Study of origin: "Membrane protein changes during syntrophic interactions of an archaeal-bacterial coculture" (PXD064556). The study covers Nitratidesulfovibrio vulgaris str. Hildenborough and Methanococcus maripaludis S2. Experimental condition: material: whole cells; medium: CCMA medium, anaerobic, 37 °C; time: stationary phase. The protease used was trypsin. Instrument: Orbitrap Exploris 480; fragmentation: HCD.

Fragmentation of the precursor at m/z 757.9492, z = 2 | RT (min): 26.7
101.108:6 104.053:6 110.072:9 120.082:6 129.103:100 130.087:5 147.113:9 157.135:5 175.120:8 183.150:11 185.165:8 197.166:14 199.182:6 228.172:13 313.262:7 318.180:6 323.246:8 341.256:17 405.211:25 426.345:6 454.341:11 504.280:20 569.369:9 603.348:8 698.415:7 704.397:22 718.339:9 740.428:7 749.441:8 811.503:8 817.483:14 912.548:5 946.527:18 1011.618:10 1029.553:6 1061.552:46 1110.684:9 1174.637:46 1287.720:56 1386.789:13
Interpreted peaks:
m/z 101.108: a1
m/z 129.103: y1-18
m/z 130.087: y1-17
m/z 147.113: y1
m/z 228.172: b2
m/z 313.262: a3
m/z 318.180: y3
m/z 323.246: b3-18
m/z 341.256: b3
m/z 405.211: y4
m/z 426.345: a4
m/z 454.341: b4
m/z 504.280: y5
m/z 569.369: b5
m/z 603.348: y6
m/z 698.415: b6
m/z 704.397: y7
m/z 811.503: b7
m/z 817.483: y8
m/z 912.548: b8
m/z 946.527: y9
m/z 1011.618: b9
m/z 1061.552: y10
m/z 1110.684: b10
m/z 1174.637: y11
m/z 1287.720: y12
m/z 1386.789: y13
Best hit: KVILDEITVVSGNK
Conf.: secure
Other possibilities: nothing close
Elemental formula: C67H119N17O22; Monoisotopic mass: 1513.8716 Da; Intensity explained: 83%; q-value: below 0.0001; From protein: Putative (R)-citramalate synthase CimA (cimA, Q6LYH3); Protein positions: 375-388; Residues the ladder does not order: G12-N13